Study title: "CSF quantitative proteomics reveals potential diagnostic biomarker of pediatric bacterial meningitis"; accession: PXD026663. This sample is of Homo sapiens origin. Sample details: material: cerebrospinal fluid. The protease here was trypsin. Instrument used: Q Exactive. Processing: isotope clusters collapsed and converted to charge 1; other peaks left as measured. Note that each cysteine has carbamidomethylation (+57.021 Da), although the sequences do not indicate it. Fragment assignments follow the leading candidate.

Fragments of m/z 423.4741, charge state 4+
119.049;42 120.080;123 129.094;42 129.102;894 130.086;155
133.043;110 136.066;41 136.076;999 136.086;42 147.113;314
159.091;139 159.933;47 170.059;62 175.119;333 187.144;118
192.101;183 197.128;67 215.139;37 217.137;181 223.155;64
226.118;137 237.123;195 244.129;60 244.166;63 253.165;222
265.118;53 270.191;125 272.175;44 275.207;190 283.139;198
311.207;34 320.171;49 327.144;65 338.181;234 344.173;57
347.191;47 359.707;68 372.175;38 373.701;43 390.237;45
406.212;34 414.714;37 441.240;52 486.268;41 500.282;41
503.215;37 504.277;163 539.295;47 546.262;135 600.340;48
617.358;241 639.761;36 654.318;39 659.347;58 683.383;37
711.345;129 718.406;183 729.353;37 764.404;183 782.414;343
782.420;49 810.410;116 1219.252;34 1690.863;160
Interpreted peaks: nothing assigned
Candidate sequences: not identified
Measured neutral mass: 1689.867 Da